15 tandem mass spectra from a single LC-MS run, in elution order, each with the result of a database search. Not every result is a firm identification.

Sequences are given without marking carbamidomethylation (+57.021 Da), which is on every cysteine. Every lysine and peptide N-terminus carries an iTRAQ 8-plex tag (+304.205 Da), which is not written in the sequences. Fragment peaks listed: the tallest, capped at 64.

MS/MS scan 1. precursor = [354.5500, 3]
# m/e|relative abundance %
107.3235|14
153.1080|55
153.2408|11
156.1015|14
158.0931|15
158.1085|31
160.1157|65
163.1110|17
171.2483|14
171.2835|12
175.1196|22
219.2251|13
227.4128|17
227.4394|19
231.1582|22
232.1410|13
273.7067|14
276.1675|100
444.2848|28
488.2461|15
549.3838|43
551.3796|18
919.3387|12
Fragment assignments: nothing assigned
Possible peptides: unassigned

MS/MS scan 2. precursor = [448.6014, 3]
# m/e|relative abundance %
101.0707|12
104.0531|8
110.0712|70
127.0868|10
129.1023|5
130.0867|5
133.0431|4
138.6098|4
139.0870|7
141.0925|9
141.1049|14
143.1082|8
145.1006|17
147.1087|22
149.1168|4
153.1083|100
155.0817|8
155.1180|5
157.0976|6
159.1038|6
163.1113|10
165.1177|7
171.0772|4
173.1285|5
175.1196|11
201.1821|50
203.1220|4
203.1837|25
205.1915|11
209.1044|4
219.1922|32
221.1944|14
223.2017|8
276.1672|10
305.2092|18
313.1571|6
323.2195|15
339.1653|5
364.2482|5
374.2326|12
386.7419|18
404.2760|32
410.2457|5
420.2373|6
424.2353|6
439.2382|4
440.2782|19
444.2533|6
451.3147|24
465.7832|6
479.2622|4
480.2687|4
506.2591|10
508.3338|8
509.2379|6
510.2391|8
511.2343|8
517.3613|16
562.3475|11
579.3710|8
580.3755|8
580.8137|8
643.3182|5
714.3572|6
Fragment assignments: 175.1196 y1+ +R; 276.1672 y2+ +T; 506.2591 y4+ +TE; 643.3182 y5+ +H; 714.3572 y6+ +A; 517.3613 b2+ +VI; 313.1571 y5-H2O++; 110.0712 immonium H
Possible peptides:
1) VIIAHTETR	fairly high, 90%

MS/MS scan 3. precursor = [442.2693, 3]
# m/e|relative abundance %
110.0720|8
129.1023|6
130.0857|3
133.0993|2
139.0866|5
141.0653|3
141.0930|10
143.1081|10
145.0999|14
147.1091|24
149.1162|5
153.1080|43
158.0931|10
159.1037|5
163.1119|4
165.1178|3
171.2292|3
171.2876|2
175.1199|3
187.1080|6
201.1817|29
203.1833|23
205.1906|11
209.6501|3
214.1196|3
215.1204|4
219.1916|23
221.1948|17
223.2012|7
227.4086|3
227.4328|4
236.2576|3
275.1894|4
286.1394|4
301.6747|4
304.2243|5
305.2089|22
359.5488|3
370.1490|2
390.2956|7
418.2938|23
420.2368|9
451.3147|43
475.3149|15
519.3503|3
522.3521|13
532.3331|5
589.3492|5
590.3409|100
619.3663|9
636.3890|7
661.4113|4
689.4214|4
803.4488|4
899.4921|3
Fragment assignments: 451.3147 y1+ +K; 522.3521 y2+ +A; 636.3890 y3+ +N; 418.2938 b1+ +L; 475.3149 b2+ +G; 590.3409 b3+ +D; 803.4488 b5+ +VN; 619.3663 y3-NH3+; 390.2956 a1+; 305.2089 intact tag
Possible peptides:
1) LGDVNAK	fairly high, 95%

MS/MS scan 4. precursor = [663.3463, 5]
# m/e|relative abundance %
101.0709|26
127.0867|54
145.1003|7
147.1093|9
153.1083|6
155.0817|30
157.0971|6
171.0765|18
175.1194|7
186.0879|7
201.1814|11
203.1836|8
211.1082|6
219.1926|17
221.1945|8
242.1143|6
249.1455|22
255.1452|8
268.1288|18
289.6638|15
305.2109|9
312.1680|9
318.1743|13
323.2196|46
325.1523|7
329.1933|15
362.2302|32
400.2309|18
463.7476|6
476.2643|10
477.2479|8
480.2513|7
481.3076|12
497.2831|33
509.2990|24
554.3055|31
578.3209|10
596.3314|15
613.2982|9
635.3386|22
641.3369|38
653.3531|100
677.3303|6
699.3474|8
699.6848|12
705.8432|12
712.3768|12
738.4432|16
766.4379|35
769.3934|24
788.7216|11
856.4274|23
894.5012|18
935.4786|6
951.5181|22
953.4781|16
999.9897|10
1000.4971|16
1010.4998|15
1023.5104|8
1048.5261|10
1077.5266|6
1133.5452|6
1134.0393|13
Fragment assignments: nothing assigned
Possible peptides: no reliable match

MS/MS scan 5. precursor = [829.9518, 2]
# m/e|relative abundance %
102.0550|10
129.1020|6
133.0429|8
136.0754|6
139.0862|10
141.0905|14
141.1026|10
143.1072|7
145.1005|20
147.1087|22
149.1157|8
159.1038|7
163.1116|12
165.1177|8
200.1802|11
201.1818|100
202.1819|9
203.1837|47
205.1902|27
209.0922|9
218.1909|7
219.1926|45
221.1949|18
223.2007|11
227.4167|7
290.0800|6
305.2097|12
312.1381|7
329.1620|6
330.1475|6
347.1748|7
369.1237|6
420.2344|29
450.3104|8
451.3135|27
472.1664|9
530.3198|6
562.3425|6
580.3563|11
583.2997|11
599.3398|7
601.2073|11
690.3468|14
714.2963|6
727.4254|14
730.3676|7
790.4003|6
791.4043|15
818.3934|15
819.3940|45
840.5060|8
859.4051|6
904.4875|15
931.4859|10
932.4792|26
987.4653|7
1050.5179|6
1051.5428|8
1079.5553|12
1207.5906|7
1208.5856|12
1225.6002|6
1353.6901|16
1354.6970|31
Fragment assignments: 451.3135 y1+ +K; 580.3563 y2+ +E; 727.4254 y3+ +F; 420.2344 b1+ +D; 932.4792 b5+; 1079.5553 b6+ +F; 1208.5856 b7+ +E; 562.3425 y2-H2O+; 1051.5428 a6+; 102.0550 immonium E; 305.2097 intact tag
Possible peptides:
1) DWPQTFEK	low, 40%

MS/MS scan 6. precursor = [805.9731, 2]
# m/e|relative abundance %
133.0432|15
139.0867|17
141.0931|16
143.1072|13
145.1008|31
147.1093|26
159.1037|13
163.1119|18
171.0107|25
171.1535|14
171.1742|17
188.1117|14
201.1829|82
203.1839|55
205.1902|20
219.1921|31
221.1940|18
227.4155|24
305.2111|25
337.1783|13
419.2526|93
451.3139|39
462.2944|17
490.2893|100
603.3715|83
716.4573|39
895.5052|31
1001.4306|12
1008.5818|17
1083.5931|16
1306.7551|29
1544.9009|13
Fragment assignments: 451.3139 y1+ +K; 1008.5818 y6+; 419.2526 b1+ +N; 490.2893 b2+ +A; 603.3715 b3+ +I; 716.4573 b4+ +I; 462.2944 a2+; 133.0432 immonium C(cam); 305.2111 intact tag
Possible peptides:
1) NAIIGCNLK	medium, 75%

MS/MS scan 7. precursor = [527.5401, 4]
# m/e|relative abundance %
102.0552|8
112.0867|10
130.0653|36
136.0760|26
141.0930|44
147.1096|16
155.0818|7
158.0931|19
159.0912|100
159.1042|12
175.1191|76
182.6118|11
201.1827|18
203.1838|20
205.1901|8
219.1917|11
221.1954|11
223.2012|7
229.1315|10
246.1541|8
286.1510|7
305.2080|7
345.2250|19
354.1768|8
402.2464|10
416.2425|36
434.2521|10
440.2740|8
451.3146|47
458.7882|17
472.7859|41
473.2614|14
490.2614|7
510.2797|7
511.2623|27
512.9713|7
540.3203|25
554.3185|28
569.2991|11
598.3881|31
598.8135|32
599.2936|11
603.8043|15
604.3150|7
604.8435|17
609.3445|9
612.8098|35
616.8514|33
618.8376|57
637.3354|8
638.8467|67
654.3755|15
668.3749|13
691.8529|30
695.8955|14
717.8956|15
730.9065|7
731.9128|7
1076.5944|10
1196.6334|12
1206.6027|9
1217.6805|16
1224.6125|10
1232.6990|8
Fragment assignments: 451.3146 y1+ +K; 598.3881 y2+ +F; 434.2521 b1+ +E; 490.2614 b5++; 569.2991 b7++ +TG; 1224.6125 b8+ +S; 612.8098 b8++; 1206.6027 b8-H2O+; 603.8043 b8-H2O++; 102.0552 immonium E; 112.0867 immonium R-NH3; 136.0760 immonium Y; 159.0912 immonium W
Possible peptides:
1) EYRPETGSWVFK	medium, 80%

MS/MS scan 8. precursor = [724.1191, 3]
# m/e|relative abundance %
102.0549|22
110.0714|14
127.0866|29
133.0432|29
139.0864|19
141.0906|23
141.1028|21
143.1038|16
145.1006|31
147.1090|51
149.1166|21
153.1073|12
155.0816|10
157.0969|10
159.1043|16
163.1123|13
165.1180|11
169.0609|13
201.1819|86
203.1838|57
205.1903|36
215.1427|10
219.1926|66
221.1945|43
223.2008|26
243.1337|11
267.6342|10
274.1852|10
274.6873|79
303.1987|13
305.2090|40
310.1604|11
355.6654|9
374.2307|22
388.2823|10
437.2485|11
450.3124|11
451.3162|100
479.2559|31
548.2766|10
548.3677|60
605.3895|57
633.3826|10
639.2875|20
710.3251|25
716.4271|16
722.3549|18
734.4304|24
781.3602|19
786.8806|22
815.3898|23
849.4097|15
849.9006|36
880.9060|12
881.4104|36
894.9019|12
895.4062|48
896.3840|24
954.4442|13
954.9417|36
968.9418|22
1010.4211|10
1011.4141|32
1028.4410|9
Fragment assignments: 451.3162 y1+ +K; 633.3826 b7++; 102.0549 immonium E
Possible peptides:
1) SKPAVSSVIELK	very low, 25%

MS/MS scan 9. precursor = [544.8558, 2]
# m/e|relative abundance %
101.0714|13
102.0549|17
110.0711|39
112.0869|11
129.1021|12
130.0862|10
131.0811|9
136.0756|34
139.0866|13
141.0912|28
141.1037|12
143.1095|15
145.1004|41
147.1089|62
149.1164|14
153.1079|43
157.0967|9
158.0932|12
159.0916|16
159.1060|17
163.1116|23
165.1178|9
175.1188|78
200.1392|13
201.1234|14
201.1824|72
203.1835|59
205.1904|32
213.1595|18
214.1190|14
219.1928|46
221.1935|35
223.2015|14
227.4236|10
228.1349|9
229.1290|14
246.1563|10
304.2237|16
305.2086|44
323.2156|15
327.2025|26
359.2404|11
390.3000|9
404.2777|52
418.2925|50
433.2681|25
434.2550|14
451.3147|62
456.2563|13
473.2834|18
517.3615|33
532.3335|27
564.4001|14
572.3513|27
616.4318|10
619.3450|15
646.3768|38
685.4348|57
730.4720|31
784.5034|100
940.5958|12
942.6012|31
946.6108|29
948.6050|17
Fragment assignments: 175.1188 y1+ +R; 246.1563 y2+ +A; 359.2404 y3+ +I; 473.2834 y4+ +N; 572.3513 y5+ +V; 685.4348 y6+ +L; 404.2777 b1+ +V; 517.3615 b2+ +L; 616.4318 b3+ +V; 730.4720 b4+ +N; 158.0932 y1-NH3+; 229.1290 y2-NH3+; 456.2563 y4-NH3+; 327.2025 LVN internal; 112.0869 immonium R-NH3
Possible peptides:
1) VLVNIAR	fairly high, 90%

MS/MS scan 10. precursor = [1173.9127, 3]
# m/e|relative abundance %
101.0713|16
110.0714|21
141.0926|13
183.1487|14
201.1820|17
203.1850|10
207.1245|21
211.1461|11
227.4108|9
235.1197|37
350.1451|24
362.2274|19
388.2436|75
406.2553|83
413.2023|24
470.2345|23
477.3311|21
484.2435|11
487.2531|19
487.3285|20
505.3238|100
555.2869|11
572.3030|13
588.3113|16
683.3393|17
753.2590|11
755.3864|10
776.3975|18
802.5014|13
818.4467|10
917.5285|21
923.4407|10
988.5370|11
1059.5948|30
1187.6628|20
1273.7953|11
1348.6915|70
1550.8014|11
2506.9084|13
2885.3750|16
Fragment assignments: 487.2531 y5+; 588.3113 y6+ +T; 776.3975 y8+ +ST; 923.4407 y9+ +F; 1348.6915 y14+; 1550.8014 y16+ +TT; 406.2553 b1+ +T; 505.3238 b2+ +V; 802.5014 b5+ +PIS; 917.5285 b6+ +D; 1059.5948 b8+ +AA; 1187.6628 b9+ +Q; 470.2345 y5-NH3+; 477.3311 a2+; 183.1487 PI-CO internal; 207.1245 PH-CO internal; 211.1461 PI internal; 235.1197 PH internal; 350.1451 PHD internal; 413.2023 PISD internal; 484.2435 PISDA internal; 101.0713 immonium Q; 110.0714 immonium H
Possible peptides:
1) TVPISDAAQLPHDCCTTPGGTLFSTTPGGTR	fairly high, 90%

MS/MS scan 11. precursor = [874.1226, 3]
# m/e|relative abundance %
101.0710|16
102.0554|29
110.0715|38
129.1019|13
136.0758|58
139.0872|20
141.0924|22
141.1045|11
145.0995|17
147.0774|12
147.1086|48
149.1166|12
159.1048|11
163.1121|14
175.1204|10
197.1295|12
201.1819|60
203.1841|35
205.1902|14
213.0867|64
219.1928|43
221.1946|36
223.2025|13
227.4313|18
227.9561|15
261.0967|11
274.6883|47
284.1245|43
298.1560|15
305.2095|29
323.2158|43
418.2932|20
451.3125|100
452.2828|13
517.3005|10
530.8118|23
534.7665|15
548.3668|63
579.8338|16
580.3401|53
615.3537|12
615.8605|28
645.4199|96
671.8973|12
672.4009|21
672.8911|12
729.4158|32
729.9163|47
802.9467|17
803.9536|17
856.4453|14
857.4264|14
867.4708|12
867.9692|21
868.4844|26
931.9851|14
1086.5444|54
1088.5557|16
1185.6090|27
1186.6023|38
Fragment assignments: 451.3125 y1+ +K; 548.3668 y2+ +P; 274.6883 y2++; 645.4199 y3+ +P; 323.2158 y3++; 452.2828 b1+ +F; 580.3401 b2+ +Q; 856.4453 b4+ +FE; 1086.5444 b6+ +TE; 1185.6090 b7+ +V; 284.1245 PDA internal; 101.0710 immonium Q; 102.0554 immonium E; 136.0758 immonium Y; 305.2095 intact tag; 1186.6023 b7+ M+1
Possible peptides:
1) FQFETEVPDAYNMVPPK	fairly high, 85%

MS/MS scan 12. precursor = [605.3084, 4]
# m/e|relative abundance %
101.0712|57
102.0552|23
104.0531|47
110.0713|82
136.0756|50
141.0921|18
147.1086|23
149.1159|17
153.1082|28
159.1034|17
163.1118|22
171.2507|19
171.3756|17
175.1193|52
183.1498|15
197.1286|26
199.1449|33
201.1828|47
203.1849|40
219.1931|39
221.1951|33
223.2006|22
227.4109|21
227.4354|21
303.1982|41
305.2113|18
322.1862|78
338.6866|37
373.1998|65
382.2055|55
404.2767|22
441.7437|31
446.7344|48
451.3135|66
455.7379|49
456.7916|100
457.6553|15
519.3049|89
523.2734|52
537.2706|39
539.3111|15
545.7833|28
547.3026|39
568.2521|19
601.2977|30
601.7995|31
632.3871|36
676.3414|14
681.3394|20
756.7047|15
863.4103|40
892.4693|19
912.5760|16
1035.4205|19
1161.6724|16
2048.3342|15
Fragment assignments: 175.1193 y1+ +R; 547.3026 y4+ +QML; 863.4103 y8+; 676.3414 y17+++; 539.3111 b2+ +SF; 338.6866 b3++ +H; 382.2055 b4++ +S; 455.7379 b5++ +F; 537.2706 b6++ +Y; 601.2977 b7++ +Q; 373.1998 b4-H2O++; 892.4693 b5-H2O+; 446.7344 b5-H2O++; 101.0712 immonium Q; 104.0531 immonium M; 110.0713 immonium H; 136.0756 immonium Y; 305.2113 intact tag; 601.7995 b7++ M+1
Possible peptides:
1) SFHSFYQLLQGGSDQMLR	high, 98%

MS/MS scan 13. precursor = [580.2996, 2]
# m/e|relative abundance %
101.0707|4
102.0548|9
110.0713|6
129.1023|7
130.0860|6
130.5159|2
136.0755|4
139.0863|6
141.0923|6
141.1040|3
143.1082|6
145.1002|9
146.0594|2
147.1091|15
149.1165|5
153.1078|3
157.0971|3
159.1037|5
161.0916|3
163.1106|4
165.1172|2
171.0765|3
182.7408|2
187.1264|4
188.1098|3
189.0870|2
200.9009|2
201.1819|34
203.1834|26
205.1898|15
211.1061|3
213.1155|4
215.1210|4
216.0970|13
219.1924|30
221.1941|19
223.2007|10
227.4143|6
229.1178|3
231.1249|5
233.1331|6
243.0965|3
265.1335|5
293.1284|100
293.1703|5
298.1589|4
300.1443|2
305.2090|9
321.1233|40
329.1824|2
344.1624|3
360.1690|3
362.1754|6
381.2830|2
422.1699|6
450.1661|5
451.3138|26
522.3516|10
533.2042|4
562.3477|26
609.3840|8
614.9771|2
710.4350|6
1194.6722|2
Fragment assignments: nothing assigned
Possible peptides: unknown

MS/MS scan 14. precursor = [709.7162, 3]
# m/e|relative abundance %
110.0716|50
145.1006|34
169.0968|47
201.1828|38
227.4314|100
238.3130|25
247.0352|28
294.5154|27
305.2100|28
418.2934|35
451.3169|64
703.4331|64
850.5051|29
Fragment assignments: nothing assigned
Possible peptides: no reliable match

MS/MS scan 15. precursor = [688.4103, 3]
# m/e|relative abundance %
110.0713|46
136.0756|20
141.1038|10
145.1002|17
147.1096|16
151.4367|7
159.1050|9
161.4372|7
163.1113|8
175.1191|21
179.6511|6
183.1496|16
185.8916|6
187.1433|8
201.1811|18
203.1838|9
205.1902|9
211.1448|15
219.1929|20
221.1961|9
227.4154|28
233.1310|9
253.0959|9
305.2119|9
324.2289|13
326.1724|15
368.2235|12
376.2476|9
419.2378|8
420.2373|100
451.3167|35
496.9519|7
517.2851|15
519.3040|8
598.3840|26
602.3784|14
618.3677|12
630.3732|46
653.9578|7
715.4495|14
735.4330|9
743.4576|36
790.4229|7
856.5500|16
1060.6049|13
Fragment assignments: 451.3167 y1+ +K; 598.3840 y2+ +F; 368.2235 y3++ +H; 1060.6049 y6+ +PLD; 420.2373 b1+ +D; 517.2851 b2+ +P; 630.3732 b3+ +L; 743.4576 b4+ +L; 602.3784 a3+; 183.1496 PL-CO internal; 211.1448 PL internal; 324.2289 PLL internal; 326.1724 PLD internal; 110.0713 immonium H; 305.2119 intact tag
Possible peptides:
1) DPLLLFPLDHFK	high, 99%

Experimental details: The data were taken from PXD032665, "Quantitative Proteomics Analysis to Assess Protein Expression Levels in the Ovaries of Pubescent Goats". Sample origin: Capra hircus. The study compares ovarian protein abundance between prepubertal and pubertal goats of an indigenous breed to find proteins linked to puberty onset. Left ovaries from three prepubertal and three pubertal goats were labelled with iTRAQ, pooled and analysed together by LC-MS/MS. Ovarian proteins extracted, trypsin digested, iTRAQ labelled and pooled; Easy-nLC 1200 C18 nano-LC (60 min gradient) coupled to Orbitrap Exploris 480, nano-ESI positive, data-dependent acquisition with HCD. The sample: strain: Anhui white goat; material: ovary; itraq mix: prepubertal and pubertal ovaries. Peptides were generated by digestion with trypsin.